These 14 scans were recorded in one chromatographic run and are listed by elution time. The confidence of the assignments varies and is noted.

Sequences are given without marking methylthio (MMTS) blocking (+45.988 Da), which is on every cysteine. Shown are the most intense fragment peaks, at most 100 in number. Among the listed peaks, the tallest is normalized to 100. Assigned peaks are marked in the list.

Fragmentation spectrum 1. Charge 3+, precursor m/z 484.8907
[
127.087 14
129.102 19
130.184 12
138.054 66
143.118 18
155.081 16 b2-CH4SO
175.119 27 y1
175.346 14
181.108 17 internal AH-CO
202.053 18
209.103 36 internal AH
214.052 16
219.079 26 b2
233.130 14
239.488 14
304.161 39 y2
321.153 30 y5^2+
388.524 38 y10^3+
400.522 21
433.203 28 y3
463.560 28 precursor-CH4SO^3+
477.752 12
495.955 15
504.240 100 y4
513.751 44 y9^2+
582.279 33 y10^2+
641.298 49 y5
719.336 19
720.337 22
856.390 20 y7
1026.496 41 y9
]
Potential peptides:
- AM[Oxidation]AHGLSQHAEER (confidence 0.99)
Modified residues: oxidation on M2; Monoisotopic mass: 1451.6576 Da; Cleavages seen: 9 of 12; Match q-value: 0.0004; Order not shown by the fragments: A1-M2, G5-L6, S7-Q8

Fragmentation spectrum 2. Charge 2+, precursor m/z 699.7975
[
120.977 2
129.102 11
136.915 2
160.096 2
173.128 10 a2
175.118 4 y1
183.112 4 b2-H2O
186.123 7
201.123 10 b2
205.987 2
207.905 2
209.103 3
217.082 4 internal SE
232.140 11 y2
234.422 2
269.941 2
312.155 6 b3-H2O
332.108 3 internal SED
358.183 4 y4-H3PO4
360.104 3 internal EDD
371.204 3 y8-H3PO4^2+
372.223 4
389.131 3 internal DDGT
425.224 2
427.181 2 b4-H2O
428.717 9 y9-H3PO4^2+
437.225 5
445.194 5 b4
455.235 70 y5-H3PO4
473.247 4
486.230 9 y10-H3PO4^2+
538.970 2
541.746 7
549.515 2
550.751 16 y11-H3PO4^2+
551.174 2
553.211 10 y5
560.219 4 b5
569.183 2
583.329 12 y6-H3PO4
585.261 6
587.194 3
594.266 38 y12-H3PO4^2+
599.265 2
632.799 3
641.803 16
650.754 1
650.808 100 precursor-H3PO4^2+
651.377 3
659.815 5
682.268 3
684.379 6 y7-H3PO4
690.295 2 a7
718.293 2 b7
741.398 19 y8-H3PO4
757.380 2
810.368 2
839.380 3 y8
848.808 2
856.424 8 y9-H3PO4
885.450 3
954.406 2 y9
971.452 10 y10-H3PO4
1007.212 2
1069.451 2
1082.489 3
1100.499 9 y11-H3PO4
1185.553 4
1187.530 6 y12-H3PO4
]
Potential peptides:
- LSEDDGTKPGS[Phospho]GR (confidence 0.98)
Modified residues: phosphorylation on S11; Monoisotopic mass: 1397.5824 Da; Cleavages seen: 7 of 12; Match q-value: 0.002; Order not shown by the fragments: L1-S2, E3-D4, G6-T7, P9-S11

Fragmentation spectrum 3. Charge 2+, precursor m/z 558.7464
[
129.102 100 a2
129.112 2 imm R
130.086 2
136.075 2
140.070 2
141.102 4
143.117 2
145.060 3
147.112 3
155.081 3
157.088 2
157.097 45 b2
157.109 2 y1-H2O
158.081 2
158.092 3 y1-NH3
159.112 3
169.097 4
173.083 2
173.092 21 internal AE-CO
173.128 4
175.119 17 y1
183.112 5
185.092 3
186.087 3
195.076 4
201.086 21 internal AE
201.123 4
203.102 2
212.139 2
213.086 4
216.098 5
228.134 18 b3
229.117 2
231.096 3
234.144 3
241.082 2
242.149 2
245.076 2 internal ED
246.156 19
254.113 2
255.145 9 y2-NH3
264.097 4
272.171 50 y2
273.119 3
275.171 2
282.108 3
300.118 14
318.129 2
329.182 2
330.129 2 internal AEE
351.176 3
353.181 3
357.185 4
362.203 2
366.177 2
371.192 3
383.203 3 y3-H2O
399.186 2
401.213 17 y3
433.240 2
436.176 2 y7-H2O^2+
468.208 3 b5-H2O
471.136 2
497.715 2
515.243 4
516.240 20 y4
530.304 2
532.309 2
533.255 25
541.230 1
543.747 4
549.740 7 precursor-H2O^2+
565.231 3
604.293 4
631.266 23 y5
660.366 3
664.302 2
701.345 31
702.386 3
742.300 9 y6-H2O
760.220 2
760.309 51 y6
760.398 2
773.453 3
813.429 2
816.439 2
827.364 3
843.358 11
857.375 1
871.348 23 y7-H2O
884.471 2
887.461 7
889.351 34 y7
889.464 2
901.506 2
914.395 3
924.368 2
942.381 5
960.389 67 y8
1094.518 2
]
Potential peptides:
- GVAEEDDEPR (confidence 0.90)
Modified residues: none; Monoisotopic mass: 1115.4731 Da; Cleavages seen: 8 of 9; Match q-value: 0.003; Species: Marchantia polymorpha; Order not shown by the fragments: G1-V2

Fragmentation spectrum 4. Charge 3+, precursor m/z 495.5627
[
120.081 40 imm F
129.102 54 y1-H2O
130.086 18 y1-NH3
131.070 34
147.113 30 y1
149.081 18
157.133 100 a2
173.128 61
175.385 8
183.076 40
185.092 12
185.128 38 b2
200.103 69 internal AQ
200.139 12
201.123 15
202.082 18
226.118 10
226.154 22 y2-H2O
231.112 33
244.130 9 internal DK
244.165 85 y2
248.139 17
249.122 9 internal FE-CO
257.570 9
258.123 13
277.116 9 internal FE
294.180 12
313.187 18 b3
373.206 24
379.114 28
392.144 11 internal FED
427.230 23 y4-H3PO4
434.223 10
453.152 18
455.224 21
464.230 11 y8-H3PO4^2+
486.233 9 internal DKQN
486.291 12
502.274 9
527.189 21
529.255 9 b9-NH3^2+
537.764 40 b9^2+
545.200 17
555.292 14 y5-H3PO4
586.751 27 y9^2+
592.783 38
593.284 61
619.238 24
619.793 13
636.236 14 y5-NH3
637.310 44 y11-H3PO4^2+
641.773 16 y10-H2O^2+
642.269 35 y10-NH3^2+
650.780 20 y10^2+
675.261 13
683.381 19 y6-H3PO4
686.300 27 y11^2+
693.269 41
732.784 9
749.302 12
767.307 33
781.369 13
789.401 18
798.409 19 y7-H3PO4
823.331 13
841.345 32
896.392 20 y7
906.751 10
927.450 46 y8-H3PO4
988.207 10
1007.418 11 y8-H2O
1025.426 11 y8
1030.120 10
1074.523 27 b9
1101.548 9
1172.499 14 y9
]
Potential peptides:
- LAQFEDKQNS[Phospho]PK (confidence 0.70)
- another sequence or form (confidence 0.30)

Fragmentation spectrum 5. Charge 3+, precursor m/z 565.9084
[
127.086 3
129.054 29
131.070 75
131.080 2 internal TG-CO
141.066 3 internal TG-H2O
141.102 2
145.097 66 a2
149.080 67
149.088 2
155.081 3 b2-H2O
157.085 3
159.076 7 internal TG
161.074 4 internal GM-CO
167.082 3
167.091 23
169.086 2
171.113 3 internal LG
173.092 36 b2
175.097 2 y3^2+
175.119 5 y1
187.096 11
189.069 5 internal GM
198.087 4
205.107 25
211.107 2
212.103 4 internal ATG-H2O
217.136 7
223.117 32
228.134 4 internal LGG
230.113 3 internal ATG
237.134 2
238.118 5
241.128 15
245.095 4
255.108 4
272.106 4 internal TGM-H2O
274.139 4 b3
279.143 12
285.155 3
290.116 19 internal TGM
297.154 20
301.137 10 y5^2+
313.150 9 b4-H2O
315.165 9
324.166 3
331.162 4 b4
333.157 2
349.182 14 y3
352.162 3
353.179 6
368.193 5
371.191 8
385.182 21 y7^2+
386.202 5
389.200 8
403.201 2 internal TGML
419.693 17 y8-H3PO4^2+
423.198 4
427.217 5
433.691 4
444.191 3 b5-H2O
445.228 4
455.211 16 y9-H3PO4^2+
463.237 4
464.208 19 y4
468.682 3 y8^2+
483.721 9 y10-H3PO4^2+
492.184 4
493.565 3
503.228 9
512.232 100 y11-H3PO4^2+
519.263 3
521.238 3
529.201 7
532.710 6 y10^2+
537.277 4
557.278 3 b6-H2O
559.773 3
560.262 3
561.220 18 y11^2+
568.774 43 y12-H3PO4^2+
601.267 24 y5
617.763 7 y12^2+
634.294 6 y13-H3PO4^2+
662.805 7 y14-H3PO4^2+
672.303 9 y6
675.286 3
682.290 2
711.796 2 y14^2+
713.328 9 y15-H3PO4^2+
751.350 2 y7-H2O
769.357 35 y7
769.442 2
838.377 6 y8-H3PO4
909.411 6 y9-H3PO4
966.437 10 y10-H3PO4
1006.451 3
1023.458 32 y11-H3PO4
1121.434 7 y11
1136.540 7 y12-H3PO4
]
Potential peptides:
- TATGMLGGAS[Phospho]PAHDSSR (confidence 0.99)
Modified residues: phosphorylation on S10; Monoisotopic mass: 1694.7083 Da; Cleavages seen: 13 of 16; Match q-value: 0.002; Order not shown by the fragments: T1-A2, G8-A9

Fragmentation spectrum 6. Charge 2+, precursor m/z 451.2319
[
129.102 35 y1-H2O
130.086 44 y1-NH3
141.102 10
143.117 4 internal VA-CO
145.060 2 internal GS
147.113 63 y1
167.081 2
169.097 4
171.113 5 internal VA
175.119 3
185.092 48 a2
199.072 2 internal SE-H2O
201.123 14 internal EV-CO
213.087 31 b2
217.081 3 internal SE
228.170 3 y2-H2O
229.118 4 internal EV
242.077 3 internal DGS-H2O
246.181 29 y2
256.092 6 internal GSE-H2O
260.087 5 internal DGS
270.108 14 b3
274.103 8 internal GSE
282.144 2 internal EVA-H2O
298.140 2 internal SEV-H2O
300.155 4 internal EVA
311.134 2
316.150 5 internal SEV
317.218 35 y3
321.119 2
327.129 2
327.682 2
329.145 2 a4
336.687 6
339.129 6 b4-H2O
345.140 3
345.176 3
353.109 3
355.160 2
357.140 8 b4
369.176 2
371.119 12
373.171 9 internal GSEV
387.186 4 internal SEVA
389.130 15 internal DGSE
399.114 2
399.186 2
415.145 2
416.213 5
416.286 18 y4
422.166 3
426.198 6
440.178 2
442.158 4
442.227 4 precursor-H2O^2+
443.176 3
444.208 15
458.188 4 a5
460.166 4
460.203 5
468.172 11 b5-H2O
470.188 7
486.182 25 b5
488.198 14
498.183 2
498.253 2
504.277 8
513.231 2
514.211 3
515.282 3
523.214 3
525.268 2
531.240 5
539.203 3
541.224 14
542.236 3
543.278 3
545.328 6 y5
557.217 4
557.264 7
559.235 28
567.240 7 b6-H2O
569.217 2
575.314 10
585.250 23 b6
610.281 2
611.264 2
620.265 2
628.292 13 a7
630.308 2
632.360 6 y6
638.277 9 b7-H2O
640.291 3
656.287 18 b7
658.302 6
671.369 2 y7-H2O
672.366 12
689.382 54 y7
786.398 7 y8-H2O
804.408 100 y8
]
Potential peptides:
- PDGSEVAVK (confidence 0.99)
Modified residues: none; Monoisotopic mass: 900.4553 Da; Cleavages seen: 8 of 8; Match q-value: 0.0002; Order not shown by the fragments: none

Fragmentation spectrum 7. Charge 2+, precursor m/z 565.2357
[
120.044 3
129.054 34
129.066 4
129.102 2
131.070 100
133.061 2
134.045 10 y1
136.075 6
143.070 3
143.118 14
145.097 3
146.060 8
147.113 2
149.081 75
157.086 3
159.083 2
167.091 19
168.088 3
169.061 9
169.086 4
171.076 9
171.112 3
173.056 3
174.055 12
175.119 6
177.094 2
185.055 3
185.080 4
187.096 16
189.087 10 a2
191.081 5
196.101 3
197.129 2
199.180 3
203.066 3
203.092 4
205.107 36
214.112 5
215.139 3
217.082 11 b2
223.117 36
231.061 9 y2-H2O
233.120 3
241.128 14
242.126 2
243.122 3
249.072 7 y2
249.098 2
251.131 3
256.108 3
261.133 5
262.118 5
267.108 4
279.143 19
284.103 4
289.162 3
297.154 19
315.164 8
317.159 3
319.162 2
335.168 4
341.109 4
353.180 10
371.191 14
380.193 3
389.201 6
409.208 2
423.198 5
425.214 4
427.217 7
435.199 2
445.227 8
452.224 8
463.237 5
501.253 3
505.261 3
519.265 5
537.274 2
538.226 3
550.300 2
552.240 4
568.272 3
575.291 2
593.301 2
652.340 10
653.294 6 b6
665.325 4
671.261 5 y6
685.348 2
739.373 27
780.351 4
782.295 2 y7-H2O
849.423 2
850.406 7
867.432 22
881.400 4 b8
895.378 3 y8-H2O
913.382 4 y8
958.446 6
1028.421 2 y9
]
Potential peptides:
- TDLEHGIDDD (confidence 0.80)
- another sequence or form (confidence 0.20)

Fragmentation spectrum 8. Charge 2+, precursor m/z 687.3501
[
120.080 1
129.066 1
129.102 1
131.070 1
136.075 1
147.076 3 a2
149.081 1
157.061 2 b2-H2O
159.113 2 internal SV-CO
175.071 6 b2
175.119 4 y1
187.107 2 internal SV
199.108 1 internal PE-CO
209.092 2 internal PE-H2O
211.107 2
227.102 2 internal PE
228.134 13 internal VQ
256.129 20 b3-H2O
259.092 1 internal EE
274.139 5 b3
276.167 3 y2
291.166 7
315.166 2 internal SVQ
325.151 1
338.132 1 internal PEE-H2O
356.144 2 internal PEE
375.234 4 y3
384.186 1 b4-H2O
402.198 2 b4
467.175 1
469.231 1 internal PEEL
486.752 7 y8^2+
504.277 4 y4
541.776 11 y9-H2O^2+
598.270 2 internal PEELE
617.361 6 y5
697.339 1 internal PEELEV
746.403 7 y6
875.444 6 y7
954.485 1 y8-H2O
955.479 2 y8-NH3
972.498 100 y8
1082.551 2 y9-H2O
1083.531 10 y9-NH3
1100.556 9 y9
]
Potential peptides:
- SSVQPEELEVTR (confidence 0.99)
Modified residues: none; Monoisotopic mass: 1372.6834 Da; Cleavages seen: 10 of 11; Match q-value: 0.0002; Species: Marchantia polymorpha; Order not shown by the fragments: none

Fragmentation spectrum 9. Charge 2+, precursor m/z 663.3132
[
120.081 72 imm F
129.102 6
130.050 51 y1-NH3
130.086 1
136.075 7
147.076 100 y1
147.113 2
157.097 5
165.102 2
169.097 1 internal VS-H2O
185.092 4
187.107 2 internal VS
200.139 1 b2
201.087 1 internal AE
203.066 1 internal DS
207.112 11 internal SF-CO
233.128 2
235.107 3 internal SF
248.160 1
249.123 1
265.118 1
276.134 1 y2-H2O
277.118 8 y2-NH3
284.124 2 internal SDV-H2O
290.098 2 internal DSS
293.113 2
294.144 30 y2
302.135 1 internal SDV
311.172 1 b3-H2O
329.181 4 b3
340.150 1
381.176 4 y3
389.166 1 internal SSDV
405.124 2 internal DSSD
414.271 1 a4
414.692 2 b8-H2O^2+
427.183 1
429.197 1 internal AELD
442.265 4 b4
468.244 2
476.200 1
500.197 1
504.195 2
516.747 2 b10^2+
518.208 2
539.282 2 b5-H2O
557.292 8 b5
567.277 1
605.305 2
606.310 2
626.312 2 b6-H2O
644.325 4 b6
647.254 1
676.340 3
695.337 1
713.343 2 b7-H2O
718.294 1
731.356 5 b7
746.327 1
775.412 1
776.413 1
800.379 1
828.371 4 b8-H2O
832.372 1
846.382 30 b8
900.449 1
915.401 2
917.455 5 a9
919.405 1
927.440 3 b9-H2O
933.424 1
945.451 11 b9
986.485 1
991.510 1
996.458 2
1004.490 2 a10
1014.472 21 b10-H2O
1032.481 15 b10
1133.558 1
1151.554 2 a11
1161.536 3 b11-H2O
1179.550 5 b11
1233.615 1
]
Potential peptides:
- KAELDSSDVSFQ (confidence 0.99)
Modified residues: none; Monoisotopic mass: 1324.6147 Da; Cleavages seen: 10 of 11; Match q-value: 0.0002; Order not shown by the fragments: K1-A2

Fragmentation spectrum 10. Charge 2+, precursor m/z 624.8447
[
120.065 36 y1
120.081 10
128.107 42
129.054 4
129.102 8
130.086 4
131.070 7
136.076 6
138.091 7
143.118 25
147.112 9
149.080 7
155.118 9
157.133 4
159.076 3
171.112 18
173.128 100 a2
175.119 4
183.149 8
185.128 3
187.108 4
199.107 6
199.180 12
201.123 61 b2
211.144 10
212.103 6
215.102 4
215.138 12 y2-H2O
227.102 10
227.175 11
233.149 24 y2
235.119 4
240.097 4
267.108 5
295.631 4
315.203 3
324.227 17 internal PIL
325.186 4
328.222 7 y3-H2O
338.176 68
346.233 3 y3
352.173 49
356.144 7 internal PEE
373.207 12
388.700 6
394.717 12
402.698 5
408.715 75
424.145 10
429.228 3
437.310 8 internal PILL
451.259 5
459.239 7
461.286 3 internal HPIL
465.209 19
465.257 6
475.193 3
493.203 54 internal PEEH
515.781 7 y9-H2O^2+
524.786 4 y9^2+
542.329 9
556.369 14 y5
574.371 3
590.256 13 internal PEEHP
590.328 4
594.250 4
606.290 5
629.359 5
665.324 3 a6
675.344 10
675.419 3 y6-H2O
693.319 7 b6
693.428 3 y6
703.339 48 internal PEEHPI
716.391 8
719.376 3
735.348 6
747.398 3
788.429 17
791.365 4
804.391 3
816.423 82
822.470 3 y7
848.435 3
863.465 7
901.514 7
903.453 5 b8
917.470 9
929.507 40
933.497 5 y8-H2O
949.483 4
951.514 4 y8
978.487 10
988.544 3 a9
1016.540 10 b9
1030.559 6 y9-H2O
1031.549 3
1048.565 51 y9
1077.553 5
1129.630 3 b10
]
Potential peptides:
- VTPEEHPILLT (confidence 0.99)
Modified residues: none; Monoisotopic mass: 1247.6762 Da; Cleavages seen: 8 of 10; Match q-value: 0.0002; Order not shown by the fragments: V1-T2, P7-I8

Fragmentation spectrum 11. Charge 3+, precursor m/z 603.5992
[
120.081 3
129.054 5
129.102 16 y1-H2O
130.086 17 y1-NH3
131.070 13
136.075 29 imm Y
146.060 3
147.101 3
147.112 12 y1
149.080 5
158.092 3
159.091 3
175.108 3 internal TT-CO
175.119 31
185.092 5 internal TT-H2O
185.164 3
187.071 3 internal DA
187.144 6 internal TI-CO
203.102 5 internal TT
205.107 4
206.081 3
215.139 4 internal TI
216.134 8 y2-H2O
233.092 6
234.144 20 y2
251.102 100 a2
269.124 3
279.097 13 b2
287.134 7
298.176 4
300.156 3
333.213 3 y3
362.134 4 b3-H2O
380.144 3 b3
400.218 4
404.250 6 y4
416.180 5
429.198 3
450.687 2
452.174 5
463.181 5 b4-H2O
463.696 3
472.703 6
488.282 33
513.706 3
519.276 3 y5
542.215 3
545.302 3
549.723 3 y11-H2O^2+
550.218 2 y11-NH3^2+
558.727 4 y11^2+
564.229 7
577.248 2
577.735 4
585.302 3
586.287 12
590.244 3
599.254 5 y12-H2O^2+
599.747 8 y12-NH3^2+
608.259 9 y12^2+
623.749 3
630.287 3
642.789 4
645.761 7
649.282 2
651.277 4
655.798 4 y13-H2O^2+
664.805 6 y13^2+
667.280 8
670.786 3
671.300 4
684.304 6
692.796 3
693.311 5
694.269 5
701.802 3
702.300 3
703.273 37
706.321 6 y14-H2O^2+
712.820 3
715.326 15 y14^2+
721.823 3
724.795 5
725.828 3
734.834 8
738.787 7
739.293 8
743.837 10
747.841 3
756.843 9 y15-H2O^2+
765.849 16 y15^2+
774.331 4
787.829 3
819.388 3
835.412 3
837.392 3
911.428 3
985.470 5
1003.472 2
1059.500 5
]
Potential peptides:
- DYTTIVGDGTTQDAVSK, carrying a calcium ion in place of two protons (+37.947 Da) at an undetermined site (confidence 0.90)
Species: Marchantia polymorpha

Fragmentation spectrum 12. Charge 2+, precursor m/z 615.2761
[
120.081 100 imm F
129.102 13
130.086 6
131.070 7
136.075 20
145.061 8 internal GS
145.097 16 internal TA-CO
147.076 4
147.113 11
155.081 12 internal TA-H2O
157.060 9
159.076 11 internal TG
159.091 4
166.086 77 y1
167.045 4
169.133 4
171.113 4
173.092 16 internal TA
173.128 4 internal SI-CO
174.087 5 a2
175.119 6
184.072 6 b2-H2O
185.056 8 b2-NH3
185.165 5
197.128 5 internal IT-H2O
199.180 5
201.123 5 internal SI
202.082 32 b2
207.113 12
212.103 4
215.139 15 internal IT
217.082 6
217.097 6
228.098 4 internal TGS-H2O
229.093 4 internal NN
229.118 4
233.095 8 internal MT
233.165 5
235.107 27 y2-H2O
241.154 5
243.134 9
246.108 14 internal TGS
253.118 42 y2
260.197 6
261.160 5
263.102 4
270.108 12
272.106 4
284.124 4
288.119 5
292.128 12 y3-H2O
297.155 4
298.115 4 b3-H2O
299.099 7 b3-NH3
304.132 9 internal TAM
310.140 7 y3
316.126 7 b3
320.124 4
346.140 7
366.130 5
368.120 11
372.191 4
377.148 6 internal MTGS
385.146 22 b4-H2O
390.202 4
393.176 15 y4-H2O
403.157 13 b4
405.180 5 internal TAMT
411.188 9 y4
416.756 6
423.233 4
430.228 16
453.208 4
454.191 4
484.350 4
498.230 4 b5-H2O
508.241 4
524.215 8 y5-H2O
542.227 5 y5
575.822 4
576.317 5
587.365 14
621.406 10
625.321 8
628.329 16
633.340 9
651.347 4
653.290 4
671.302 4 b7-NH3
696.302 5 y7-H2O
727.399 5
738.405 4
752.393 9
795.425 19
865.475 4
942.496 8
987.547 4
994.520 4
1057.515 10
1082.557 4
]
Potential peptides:
- SNNSITAMTGSF (confidence 0.99)
Modified residues: none; Monoisotopic mass: 1228.5394 Da; Cleavages seen: 8 of 11; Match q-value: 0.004; Species: Marchantia polymorpha; Order not shown by the fragments: S1-N2, I5-A7

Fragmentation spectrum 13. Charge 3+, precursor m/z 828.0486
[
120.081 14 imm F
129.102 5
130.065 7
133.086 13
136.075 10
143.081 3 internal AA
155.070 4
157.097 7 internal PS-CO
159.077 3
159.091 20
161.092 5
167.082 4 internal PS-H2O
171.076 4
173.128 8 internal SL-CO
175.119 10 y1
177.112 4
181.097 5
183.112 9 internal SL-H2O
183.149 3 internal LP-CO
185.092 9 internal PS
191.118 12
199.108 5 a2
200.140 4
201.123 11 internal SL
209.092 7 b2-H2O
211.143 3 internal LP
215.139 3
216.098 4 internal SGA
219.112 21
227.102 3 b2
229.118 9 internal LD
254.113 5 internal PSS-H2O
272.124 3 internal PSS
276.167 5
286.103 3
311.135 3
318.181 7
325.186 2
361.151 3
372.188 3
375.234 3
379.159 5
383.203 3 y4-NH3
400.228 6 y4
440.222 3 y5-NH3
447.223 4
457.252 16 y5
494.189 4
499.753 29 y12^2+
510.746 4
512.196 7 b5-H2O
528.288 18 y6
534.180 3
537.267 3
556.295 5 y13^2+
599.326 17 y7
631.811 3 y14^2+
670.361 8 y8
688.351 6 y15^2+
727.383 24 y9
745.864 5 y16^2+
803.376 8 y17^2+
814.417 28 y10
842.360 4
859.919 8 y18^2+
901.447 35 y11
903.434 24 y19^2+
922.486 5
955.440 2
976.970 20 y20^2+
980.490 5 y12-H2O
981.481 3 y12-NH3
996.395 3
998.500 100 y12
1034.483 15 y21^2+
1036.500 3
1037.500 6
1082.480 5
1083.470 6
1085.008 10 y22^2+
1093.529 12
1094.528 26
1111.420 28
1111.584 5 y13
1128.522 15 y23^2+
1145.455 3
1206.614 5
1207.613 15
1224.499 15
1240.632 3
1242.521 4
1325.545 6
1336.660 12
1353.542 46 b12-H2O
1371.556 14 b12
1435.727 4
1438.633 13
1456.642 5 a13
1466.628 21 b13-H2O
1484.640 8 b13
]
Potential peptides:
- EPSTDFSLDDLELPSSGAAAGPGAR with a sodium ion in place of a proton (+21.982 Da) (unlocalised) (confidence 0.90)
Species: Marchantia polymorpha

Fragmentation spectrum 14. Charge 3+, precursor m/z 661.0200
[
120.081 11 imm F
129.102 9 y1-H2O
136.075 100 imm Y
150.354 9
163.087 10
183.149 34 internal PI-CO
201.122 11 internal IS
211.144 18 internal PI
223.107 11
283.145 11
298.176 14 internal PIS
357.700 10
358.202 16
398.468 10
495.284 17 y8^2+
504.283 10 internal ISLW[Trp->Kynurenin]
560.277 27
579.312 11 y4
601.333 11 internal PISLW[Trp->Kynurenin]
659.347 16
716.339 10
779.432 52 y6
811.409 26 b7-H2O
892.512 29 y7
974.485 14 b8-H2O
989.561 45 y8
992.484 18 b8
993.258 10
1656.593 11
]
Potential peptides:
- KHSEFISYPISLW[Trp->Kynurenin]IEK (confidence 0.40)
- another sequence or form (confidence 0.60)

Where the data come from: Species sampled: Marchantia polymorpha. The protease here was trypsin. Spectra from Orbitrap Exploris 480, fragmentation method HCD.